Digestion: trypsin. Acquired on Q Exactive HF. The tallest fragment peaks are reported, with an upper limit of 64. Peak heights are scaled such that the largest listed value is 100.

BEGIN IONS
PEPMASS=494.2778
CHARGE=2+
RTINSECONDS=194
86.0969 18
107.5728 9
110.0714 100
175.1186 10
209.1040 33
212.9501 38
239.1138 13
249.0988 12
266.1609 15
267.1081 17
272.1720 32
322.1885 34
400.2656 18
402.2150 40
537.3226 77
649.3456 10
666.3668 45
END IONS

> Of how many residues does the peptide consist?
8 amino acid residues.

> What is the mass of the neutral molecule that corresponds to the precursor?
With 1.00728 as the proton mass, (m/z − 1.00728) × 2 = 986.541 Da.

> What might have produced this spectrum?
1. LAHEHKPR, 99%

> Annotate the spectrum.
110.0714 = immonium H, 537.3226 = y4, 666.3668 = y5, 402.2150 = y6++, 322.1885 = b3, 209.1040 = int(AH), 272.1720 = y2, 86.0969 = immonium L/I, 400.2656 = y3, 267.1081 = int(HE), 266.1609 = int(HK), 239.1138 = int(HE-CO), 249.0988 = int(HE-H2O), 649.3456 = y5-NH3, 175.1186 = y1